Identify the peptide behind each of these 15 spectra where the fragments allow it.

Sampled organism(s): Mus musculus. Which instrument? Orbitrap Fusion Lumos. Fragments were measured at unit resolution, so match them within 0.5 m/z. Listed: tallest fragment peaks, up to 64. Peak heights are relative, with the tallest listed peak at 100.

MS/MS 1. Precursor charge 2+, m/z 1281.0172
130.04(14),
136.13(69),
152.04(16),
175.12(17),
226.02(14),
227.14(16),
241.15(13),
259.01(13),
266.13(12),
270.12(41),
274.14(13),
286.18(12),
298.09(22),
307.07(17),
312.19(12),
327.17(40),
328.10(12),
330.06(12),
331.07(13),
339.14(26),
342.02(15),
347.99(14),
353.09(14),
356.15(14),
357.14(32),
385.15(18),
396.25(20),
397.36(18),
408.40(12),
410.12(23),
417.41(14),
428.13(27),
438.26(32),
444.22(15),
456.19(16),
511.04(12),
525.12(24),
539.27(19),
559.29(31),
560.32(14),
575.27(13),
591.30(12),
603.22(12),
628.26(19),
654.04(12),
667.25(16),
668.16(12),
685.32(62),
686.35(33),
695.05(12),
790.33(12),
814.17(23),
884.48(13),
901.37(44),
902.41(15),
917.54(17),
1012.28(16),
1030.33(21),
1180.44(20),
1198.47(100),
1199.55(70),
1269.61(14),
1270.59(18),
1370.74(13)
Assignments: nothing assigned
Peptide call: not identified

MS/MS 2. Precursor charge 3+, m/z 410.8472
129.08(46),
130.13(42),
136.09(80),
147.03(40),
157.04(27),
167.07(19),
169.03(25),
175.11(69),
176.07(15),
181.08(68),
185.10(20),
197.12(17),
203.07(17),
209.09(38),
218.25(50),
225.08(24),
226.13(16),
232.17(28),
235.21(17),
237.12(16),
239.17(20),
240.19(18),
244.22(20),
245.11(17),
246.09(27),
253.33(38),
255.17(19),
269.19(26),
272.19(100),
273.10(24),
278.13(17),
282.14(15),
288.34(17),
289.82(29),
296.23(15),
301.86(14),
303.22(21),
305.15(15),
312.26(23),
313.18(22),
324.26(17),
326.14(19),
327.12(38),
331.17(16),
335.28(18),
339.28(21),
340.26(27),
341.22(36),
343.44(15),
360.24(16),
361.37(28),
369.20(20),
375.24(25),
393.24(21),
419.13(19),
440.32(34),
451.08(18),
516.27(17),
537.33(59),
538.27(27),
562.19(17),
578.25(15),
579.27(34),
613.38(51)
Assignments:
y1 +R	175.11
y2 +P	272.19
y3-H3PO4	341.22
y4-H3PO4	440.32
b2-H2O	239.17
Peptide call: QQSHDPVS[Phospho]PR (prob. 0.70); QQS[Phospho]HDPVSPR (prob. 0.25)
Positional isomers that this scan does not fully resolve.

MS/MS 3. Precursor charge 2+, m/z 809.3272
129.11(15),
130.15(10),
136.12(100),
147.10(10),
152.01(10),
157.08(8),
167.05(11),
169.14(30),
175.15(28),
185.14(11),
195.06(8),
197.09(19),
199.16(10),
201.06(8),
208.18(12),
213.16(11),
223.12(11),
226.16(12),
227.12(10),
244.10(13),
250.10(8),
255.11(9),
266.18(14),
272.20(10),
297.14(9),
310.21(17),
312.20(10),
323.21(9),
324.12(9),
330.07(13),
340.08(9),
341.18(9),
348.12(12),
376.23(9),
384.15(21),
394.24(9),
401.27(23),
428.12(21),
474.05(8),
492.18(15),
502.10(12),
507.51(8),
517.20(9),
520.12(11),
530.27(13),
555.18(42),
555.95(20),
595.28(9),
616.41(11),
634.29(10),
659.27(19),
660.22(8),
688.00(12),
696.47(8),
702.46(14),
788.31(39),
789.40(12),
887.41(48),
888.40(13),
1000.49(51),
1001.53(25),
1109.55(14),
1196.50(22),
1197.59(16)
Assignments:
y1 +R	175.15
y3 +PE	401.27
y4 +E	530.27
y5 +E	659.27
y6 +E	788.31
y7 +V	887.41
y8 +L	1000.49
y10 +PV	1196.50
b2 +SS[Phospho]	255.11
y3-NH3	384.15
b2-H3PO4	157.08
b3-H3PO4	324.12
b5-H3PO4	520.12
y5 isotope	660.22
y6 isotope	789.40
y7 isotope	888.40
y8 isotope	1001.53
y10 isotope	1197.59
Peptide call: SS[Phospho]S[Phospho]PVLVEEEPER (prob. 0.50); S[Phospho]SS[Phospho]PVLVEEEPER (prob. 0.50)
Positional isomers that this scan does not fully resolve.

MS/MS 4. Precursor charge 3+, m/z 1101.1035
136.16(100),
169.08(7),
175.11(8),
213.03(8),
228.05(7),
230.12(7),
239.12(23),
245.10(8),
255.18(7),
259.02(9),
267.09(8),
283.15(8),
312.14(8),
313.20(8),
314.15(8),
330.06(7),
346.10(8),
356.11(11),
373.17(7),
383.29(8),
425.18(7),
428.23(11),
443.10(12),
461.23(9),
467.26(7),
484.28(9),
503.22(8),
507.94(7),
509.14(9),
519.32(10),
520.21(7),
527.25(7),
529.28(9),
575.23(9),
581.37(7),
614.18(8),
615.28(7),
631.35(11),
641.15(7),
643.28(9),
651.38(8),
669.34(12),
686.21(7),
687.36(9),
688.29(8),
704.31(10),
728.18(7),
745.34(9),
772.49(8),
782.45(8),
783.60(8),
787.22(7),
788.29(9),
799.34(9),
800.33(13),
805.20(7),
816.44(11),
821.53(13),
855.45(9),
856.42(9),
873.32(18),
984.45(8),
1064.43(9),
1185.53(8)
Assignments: nothing assigned
Peptide call: none found

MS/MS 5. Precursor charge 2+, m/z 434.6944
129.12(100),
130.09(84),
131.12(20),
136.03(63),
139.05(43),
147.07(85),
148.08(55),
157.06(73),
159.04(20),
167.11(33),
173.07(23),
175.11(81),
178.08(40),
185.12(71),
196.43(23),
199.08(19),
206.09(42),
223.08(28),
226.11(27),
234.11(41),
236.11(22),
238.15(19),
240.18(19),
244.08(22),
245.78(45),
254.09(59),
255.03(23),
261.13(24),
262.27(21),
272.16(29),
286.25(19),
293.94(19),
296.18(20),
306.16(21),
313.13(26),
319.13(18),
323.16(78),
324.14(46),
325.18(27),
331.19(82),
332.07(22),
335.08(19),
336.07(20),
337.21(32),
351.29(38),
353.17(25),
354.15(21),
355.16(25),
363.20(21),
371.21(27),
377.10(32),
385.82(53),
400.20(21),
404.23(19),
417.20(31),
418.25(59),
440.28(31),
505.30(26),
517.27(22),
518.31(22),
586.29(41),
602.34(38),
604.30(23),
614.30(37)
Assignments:
y1 +K	147.07
y2 +S	234.11
y3 +P	331.19
y4 +S	418.25
y5 +V	517.27
y6 +S	604.30
y7++ +P	351.29
y1-H2O	129.12
y3-H2O	313.13
b2-H3PO4	167.11
b3-H3PO4	254.09
b4-H3PO4	353.17
b5-H3PO4	440.28
prec-H3PO4++	385.82
Peptide call: S[Phospho]PSVSPSK (prob. 0.80); SPSVS[Phospho]PSK (prob. 0.10); SPS[Phospho]VSPSK (prob. 0.10)
Positional isomers that this scan does not fully resolve.

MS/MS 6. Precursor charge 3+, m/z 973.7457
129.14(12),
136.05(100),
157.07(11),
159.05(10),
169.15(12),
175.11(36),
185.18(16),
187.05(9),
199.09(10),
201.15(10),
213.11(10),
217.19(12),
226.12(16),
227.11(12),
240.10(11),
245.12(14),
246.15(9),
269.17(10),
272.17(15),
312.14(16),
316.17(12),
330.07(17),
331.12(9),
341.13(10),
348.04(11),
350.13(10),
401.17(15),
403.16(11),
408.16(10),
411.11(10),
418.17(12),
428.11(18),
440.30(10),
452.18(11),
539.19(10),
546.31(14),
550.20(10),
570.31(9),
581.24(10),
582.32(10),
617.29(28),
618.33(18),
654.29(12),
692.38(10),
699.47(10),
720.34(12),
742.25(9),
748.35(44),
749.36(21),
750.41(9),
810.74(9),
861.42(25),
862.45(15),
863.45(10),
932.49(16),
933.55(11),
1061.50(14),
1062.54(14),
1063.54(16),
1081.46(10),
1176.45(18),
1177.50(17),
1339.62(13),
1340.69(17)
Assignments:
y1 +R	175.11
y3 +QD	418.17
y4 +Q	546.31
y5 +A	617.29
y6 +M	748.35
y7 +I	861.42
y8 +A	932.49
y9 +E	1061.50
y10 +D	1176.45
y11 +Y	1339.62
b6	692.38
y1-H2O	157.07
y2-H2O	272.17
y3-NH3	401.17
b2-H2O	240.10
b11-H3PO4	1081.46
immonium Y	136.05
y6 isotope	749.36
y7 isotope	862.45
y8 isotope	933.55
Peptide call: QEPLGS[Phospho]DSEGVNCLAYDEAIMAQQDR (prob. 0.65); QEPLGSDS[Phospho]EGVNCLAYDEAIMAQQDR (prob. 0.35)
Positional isomers that this scan does not fully resolve.

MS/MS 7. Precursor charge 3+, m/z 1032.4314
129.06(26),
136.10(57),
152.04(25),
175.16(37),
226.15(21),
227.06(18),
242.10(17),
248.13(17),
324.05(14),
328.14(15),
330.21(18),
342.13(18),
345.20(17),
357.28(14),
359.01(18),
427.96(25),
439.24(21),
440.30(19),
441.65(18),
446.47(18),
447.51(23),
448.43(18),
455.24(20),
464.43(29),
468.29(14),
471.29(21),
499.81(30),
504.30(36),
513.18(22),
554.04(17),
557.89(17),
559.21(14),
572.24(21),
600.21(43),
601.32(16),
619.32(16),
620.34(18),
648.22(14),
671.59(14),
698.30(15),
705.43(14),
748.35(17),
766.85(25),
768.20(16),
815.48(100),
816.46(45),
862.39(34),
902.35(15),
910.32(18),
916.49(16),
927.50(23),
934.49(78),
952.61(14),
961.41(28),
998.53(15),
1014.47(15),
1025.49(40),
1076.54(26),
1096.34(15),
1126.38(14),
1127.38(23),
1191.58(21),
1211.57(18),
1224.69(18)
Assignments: nothing assigned
Peptide call: no reliable match

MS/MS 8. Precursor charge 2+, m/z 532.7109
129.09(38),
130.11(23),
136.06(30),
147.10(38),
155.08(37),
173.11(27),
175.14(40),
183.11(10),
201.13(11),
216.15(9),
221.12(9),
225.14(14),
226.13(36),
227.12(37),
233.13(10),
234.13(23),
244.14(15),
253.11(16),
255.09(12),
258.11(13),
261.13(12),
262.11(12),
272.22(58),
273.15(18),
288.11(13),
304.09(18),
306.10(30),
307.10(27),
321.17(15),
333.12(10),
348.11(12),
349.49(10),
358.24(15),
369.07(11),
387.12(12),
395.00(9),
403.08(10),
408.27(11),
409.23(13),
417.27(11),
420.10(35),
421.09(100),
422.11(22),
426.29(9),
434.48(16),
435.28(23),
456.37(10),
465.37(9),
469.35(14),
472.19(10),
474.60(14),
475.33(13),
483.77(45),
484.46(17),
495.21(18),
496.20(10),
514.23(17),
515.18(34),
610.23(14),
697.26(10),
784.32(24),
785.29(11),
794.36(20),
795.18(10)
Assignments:
y1 +K	147.10
y2 +S	234.13
y3 +S	321.17
y4 +S	408.27
y5 +S	495.21
y6 +D	610.23
y6++	306.10
y7 +S	697.26
y8 +S	784.32
y1-H2O	129.09
y2-H2O	216.15
b2-H3PO4	183.11
b5-H3PO4	472.19
a2	253.11
prec-H3PO4++	483.77
y8 isotope	785.29
Peptide call: S[Phospho]ISSDSSSSK (prob. 0.90); SIS[Phospho]SDSSSSK (prob. 0.05)
Positional isomers that this scan does not fully resolve.
Monoisotopic mass: 1063.4071 Da

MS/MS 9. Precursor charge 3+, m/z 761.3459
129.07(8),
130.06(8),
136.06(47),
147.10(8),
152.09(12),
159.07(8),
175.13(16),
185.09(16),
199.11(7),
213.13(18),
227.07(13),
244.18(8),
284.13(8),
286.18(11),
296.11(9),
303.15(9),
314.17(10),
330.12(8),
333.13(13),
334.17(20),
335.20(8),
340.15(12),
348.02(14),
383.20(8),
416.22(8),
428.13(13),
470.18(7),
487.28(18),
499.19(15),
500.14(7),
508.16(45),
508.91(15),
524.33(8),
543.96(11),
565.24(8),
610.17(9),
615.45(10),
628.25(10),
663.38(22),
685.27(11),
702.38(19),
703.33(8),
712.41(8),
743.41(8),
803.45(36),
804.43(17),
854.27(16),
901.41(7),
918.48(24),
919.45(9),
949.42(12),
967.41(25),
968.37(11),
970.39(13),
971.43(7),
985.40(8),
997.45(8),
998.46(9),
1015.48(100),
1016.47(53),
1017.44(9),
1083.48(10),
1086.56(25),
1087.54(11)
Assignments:
y1 +R	175.13
y2 +Q	303.15
y2++	152.09
y3 +L	416.22
y4 +A	487.28
y4++	244.18
y5 +Q	615.45
y6 +S	702.38
y7 +T	803.45
y8 +D	918.48
y9 +P	1015.48
y9++	508.16
y10 +A	1086.56
y10++	543.96
b2 +GT	159.07
b9	970.39
b10 +L	1083.48
y2-NH3	286.18
y8-NH3	901.41
y9-NH3	998.46
y13-H2O++	712.41
b8-H3PO4	743.41
b10-H3PO4	985.40
y6 isotope	703.33
y7 isotope	804.43
y8 isotope	919.45
b9 isotope	971.43
y9 isotope	1016.47
y10 isotope	1087.54
Peptide call: GTDS[Phospho]TSDPELIAPDTSQALQR (prob. 0.45); GTDSTS[Phospho]DPELIAPDTSQALQR (prob. 0.25); GTDST[Phospho]SDPELIAPDTSQALQR (prob. 0.20); GT[Phospho]DSTSDPELIAPDTSQALQR (prob. 0.05)
Positional isomers that this scan does not fully resolve.

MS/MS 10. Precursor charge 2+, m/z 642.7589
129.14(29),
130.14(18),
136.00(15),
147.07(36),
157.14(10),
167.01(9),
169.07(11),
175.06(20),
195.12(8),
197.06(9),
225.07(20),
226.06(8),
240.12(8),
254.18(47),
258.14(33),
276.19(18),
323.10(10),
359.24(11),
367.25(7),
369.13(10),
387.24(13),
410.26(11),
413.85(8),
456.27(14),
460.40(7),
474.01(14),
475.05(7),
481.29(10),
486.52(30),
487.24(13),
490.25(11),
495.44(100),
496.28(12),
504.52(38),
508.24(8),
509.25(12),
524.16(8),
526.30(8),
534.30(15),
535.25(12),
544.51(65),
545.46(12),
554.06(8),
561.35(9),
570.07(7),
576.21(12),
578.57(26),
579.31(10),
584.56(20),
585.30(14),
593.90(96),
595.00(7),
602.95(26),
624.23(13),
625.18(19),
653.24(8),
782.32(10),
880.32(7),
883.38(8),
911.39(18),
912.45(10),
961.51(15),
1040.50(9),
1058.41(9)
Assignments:
y1 +K	147.07
y2 +E	276.19
y4 +EE	534.30
b2 +RP	254.18
b4 +S[Phospho]S	508.24
b8	880.32
b10++ +EE	570.07
y2-H2O	258.14
y3-H2O	387.24
b3-H3PO4	323.10
b4-H3PO4	410.26
b4-H2O	490.25
b6-H3PO4	524.16
b7-H3PO4	653.24
b7-H2O++	367.25
b8-H3PO4	782.32
b9-H3PO4	911.39
b9-H3PO4++	456.27
b10-H3PO4	1040.50
a1 or y1-H2O	129.14
prec-H3PO4++	593.90
b9-H3PO4 isotope	912.45
Peptide call: RPS[Phospho]SGGEEEEK (prob. 0.55); RPSS[Phospho]GGEEEEK (prob. 0.45)
Positional isomers that this scan does not fully resolve.

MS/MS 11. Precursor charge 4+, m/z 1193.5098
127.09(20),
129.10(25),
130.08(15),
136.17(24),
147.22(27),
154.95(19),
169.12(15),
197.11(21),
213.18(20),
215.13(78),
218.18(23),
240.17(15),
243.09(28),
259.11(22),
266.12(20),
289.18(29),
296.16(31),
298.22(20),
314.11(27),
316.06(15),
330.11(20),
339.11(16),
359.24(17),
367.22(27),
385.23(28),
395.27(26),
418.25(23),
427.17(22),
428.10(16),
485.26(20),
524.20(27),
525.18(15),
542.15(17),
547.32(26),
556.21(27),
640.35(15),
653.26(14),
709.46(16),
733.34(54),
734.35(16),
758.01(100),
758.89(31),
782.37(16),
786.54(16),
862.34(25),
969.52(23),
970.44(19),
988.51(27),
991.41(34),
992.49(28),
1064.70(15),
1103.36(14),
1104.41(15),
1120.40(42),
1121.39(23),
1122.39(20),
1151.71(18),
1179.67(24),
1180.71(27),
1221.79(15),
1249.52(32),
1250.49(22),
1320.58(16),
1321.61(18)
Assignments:
y1 +K	147.22
y2 +A	218.18
y3 +A	289.18
y4 +E	418.25
y5 +E	547.32
y7 +GE	733.34
y8 +E	862.34
y9 +E	991.41
y10 +E	1120.40
y11 +E	1249.52
y12 +A	1320.58
y13++ +P	709.46
y14++ +P	758.01
y15++ +G	786.54
b2 +EI	243.09
b3 +A	314.11
b4 +A	385.23
b9	969.52
b9++	485.26
b11 +PL	1179.67
y1-H2O	129.10
b3-H2O	296.16
a2	215.13
b4-H2O or y7++	367.22
y7 isotope	734.35
y10 isotope	1121.39
y11 isotope	1250.49
Peptide call: EIAALEGERPLPVEVEKNST[Phospho]PS[Phospho]EPDS[Phospho]GQGPPAEEEEGEEEAAK (prob. 0.30); EIAALEGERPLPVEVEKNS[Phospho]T[Phospho]PSEPDS[Phospho]GQGPPAEEEEGEEEAAK (prob. 0.25); EIAALEGERPLPVEVEKNS[Phospho]T[Phospho]PS[Phospho]EPDSGQGPPAEEEEGEEEAAK (prob. 0.25); EIAALEGERPLPVEVEKNS[Phospho]TPS[Phospho]EPDS[Phospho]GQGPPAEEEEGEEEAAK (prob. 0.15)
Positional isomers that this scan does not fully resolve.

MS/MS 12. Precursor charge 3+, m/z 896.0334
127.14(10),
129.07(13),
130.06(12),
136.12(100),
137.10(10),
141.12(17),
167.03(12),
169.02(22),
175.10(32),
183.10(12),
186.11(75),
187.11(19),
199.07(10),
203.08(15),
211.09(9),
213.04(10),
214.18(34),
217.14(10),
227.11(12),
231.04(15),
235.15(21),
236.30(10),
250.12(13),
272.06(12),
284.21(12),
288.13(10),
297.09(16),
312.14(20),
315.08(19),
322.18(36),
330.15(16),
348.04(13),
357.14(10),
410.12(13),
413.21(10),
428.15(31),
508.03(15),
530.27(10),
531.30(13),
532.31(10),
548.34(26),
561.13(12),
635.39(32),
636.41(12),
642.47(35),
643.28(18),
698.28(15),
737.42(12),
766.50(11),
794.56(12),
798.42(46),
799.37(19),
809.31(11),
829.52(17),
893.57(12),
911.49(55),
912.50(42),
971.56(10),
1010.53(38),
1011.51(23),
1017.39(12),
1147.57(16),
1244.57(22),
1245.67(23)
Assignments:
y1 +R	175.10
y2 +F	322.18
y4 +PE	548.34
y5 +S	635.39
y6 +Y	798.42
y7 +L	911.49
y8 +V	1010.53
y9 +H	1147.57
y10 +P	1244.57
y12++ +DN	737.42
y14++ +GG	794.56
b2 +NV	214.18
b3 +T	315.08
b5 +ES	531.30
b6 +S[Phospho]	698.28
b3-H2O	297.09
b18-H2O++	1017.39
a2	186.11
y4-H2O or y14+++	530.27
immonium Y	136.12
y5 isotope	636.41
y6 isotope	799.37
y8 isotope	1011.51
Peptide call: NVTESS[Phospho]SFS[Phospho]GGDNPHVLYSPEFR (prob. 0.20); NVTES[Phospho]SSFS[Phospho]GGDNPHVLYSPEFR (prob. 0.20); NVTESSS[Phospho]FS[Phospho]GGDNPHVLYSPEFR (prob. 0.15); NVTES[Phospho]SS[Phospho]FSGGDNPHVLYSPEFR (prob. 0.10)
Positional isomers that this scan does not fully resolve.

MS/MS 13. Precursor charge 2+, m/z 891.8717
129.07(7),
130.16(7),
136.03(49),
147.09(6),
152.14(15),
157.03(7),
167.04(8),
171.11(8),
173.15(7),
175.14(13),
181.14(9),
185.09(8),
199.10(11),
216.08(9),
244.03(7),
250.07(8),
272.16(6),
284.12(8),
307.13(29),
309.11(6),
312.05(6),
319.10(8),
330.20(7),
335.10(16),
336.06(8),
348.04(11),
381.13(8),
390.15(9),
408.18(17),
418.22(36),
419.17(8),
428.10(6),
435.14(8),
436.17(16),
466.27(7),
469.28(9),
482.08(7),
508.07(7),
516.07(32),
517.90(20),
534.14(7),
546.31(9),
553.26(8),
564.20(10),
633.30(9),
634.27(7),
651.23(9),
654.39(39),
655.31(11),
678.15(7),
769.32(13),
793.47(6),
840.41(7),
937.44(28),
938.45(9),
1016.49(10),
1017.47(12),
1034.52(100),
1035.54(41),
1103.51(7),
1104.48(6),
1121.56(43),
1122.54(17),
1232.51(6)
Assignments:
y1 +R	175.14
y4 +FGS	466.27
y5 +S	553.26
y6 +T	654.39
y7 +D	769.32
y8 +A	840.41
y9 +P	937.44
y9++	469.28
y10 +P	1034.52
y10++	517.90
y11 +S	1121.56
b3 +[Gln->pyro-Glu]-QGS[Phospho]	336.06
b5 +PT	534.14
y1-H2O	157.03
y10-H2O	1016.49
y10-NH3	1017.47
y11-H2O	1103.51
y12-NH3	1232.51
b2-NH3	152.14
b4-H3PO4	335.10
b5-H3PO4	436.17
b5-H2O	516.07
b6-H3PO4	564.20
b7-H3PO4	651.23
y6 isotope	655.31
y9 isotope	938.45
y10 isotope	1035.54
y11 isotope	1122.54
Peptide call: [Gln->pyro-Glu]-QGS[Phospho]PTQSPPADTSFGSR (prob. 0.95); [Gln->pyro-Glu]-QGSPT[Phospho]QSPPADTSFGSR (prob. 0.05)
Positional isomers that this scan does not fully resolve.
Monoisotopic mass: 1781.7258 Da

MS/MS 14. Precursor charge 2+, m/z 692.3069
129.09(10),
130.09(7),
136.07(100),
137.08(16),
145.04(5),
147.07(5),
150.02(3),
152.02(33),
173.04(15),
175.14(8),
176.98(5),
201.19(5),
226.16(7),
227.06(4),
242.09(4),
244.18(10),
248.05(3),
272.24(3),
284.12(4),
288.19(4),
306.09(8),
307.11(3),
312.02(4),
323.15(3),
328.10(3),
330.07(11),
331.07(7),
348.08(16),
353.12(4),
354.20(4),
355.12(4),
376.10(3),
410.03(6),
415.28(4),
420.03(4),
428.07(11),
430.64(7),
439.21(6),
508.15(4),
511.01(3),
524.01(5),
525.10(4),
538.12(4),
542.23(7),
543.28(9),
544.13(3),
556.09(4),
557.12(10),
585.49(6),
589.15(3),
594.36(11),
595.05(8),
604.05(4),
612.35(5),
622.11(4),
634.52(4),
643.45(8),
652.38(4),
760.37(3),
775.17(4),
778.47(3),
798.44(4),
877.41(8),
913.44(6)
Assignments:
y1 +K	147.07
y2 +T	248.05
y5 +PPT	543.28
b2 +SI	201.19
y1-H2O	129.09
y6-H3PO4	612.35
y8-H3PO4	798.44
y9-H3PO4	913.44
b3-H2O	284.12
b4-H2O	355.12
a2	173.04
y5 isotope	544.13
Peptide call: SITADGES[Phospho]PPTTK (prob. 0.90); SITADGESPPT[Phospho]TK (prob. 0.05)
Positional isomers that this scan does not fully resolve.
Monoisotopic mass: 1382.5967 Da

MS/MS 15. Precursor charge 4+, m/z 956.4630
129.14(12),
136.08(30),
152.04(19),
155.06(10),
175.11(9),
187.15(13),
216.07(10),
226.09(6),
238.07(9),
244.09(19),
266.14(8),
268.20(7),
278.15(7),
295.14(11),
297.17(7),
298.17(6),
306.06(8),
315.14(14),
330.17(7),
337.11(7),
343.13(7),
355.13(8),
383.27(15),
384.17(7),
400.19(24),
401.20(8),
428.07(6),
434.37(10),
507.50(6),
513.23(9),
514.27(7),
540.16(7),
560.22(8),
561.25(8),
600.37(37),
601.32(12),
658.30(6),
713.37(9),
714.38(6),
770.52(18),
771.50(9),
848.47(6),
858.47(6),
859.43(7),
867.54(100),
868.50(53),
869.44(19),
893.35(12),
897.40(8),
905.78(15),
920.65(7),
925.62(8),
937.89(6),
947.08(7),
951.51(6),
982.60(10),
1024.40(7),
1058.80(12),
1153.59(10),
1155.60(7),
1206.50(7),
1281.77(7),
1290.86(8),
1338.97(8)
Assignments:
y1 +R	175.11
y2++ +Q	152.04
y3 +P	400.19
y4 +L	513.23
y5 +S	600.37
y6 +I	713.37
y7 +G	770.52
y8 +P	867.54
y8++	434.37
y9 +D	982.60
y11 +GN	1153.59
y20++	1058.80
y25+++	893.35
y26+++ +P	925.62
b2 +GE	187.15
b3 +G	244.09
b4 +V	343.13
b8	714.38
y3-NH3	383.27
b3-H2O	226.09
b11-H3PO4	951.51
a3	216.07
a4	315.14
y3 isotope	401.20
y5 isotope	601.32
y7 isotope	771.50
Peptide call: GEGVSQVGPGT[Phospho]PPAPES[Phospho]PRKPISGVQGNDPGISLPQR (prob. 0.80); GEGVSQVGPGT[Phospho]PPAPESPRKPIS[Phospho]GVQGNDPGISLPQR (prob. 0.10); GEGVS[Phospho]QVGPGTPPAPES[Phospho]PRKPISGVQGNDPGISLPQR (prob. 0.05)
Positional isomers that this scan does not fully resolve.